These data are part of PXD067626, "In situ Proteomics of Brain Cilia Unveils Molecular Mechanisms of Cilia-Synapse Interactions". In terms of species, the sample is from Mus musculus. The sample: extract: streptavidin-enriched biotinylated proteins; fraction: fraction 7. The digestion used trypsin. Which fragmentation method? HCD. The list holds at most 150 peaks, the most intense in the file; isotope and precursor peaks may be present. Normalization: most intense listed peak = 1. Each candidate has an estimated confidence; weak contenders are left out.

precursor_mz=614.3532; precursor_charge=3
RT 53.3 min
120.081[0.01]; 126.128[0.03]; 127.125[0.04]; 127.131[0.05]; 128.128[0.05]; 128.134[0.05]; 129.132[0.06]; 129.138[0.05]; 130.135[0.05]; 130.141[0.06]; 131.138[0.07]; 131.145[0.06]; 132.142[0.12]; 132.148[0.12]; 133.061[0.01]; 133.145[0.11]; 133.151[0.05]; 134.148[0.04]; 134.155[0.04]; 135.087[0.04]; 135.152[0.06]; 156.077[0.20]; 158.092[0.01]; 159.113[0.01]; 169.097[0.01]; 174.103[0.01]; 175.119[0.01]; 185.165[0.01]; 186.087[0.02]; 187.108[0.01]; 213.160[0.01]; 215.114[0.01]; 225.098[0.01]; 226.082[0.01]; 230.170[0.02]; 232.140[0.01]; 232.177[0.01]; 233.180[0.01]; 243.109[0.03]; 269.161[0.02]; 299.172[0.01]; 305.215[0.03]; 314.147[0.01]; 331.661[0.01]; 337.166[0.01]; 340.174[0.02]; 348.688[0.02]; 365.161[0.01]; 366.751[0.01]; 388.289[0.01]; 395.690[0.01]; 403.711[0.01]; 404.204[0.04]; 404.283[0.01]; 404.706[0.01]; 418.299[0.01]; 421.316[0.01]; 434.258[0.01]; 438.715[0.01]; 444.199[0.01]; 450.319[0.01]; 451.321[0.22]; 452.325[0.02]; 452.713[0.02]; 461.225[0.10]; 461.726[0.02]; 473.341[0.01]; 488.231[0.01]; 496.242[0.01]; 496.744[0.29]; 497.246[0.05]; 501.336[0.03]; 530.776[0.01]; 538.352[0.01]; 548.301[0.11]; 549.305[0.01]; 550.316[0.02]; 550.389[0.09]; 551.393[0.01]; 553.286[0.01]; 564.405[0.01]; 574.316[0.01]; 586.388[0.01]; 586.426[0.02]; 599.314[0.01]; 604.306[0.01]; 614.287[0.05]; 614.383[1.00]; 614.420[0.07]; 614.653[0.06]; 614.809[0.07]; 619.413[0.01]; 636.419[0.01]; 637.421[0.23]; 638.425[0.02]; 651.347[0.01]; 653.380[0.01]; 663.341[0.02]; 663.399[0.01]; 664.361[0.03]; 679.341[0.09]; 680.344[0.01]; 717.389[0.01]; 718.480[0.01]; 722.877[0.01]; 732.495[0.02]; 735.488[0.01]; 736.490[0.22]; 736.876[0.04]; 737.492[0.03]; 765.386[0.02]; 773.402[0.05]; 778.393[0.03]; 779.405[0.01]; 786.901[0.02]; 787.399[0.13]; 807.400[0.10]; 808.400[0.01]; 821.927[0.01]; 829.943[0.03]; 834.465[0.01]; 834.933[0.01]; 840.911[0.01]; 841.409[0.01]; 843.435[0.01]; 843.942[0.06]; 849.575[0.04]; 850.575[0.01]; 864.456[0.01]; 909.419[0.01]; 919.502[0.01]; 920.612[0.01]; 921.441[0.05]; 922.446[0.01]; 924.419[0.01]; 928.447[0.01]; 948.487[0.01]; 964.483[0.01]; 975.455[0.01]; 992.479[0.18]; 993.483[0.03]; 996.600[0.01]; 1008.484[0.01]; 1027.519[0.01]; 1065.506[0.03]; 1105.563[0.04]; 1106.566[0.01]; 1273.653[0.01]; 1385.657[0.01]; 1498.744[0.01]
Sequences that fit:
  (+304.21)-ENMQNAIVSVK(+304.21) | high, 99%
Modifications: a TMTpro tag on the N-terminus and a TMTpro tag on K11
Monoisotopic mass: 1840.0374 Da
Error: +0.2 ppm
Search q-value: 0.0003
Protein match: Inactive phospholipase C-like protein 1 (Plcl1, Q3USB7)
Residues: 903-913
Organism: Mus musculus
Observed mass: 1840.038 Da
Fragment assignments: 637.421: y3, 736.490: y4, 451.321: y1, 992.479: b6, 132.142: reporter, 132.148: reporter, 548.301: b2, 133.145: reporter, 807.400: b4, 550.389: y2, 679.341: b3, 131.138: reporter, 129.132: reporter, 135.152: reporter, 131.145: reporter, 130.141: reporter, 128.134: reporter, 128.128: reporter, 129.138: reporter, 130.135: reporter, 127.131: reporter, 133.151: reporter, 921.441: b5, 134.155: reporter, 127.125: reporter, 849.575: y5, 134.148: reporter, 1105.563: b7, 737.492: y4 iso1, 993.483: b6 iso1, 126.128: reporter, 305.215: cleaved tag, 243.109: internal QN, 638.425: y3 iso1, 186.087: internal NA, 452.325: y1 iso1, 158.092: internal NA-CO, 159.113: internal VS-CO, 680.344: b3 iso1, 434.258: b1, 549.305: b2 iso1, 187.108: internal VS, 1106.566: b7 iso1, 808.400: b4 iso1, 964.483: a6, 185.165: internal IV-CO, 551.393: y2 iso1, 213.160: internal IV, 850.575: y5 iso1, 314.147: internal QNA, 619.413: y3-H2O, 975.455: b6-NH3, 922.446: b5 iso1, 779.405: a4, 920.612: y6, 651.347: a3, 169.097: internal VS-H2O, 718.480: y4-H2O, 299.172: internal NAI, 1273.653: b9-H2O, 215.114: internal QN-CO